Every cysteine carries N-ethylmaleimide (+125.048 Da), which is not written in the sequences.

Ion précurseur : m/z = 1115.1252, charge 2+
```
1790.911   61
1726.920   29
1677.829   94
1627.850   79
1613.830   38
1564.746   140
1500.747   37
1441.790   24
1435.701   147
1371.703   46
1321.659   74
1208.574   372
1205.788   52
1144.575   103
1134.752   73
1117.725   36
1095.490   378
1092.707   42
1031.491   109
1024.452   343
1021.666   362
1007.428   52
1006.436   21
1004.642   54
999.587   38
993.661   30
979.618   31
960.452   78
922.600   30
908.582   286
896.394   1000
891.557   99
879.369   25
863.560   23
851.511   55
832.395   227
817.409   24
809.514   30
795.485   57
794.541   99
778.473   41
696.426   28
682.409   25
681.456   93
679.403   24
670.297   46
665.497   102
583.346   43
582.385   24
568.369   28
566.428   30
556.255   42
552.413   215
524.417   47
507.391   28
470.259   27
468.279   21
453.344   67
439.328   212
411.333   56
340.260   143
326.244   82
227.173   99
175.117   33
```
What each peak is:
y1 175.117
y4 556.255
y5 670.297
y7 896.394
y8 1024.452
y9 1095.490
y10 1208.574
y11 1321.659
y12 1435.701
y13 1564.746
y14 1677.829
y15 1790.911
b2 227.173
b3 340.260
b4 439.328
b5 552.413
b6 665.497
b7 794.541
b8 908.582
b9 1021.666
b10 1134.752
b11 1205.788
y7-CH4SO 832.395
y7-NH3 879.369
y8-CH4SO 960.452
y8-H2O 1006.436
y8-NH3 1007.428
y9-CH4SO 1031.491
y10-CH4SO 1144.575
y12-CH4SO 1371.703
y13-CH4SO 1500.747
y14-CH4SO 1613.830
y15-CH4SO 1726.920
b8-NH3 891.557
b9-NH3 1004.642
b10-NH3 1117.725
a4 411.333
a5 524.417
internal LLV 326.244
internal LLEN 470.259
Peptide: ILLVLLENILAQPENSM(ox)FR (very strong)
Modifications: oxidation on M17 | Elemental formula: C101H169N25O29S | Matched intensity: 86% | Protein's organism: Drosophila melanogaster | Neutral mass: 2228.236 Da | Stretches of unproven order: P13-E14, S16-F18

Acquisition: Sampled organism(s): Drosophila melanogaster. Digestion of the proteins employed trypsin. Note that the data were acquired on Q Exactive Plus with HCD fragmentation.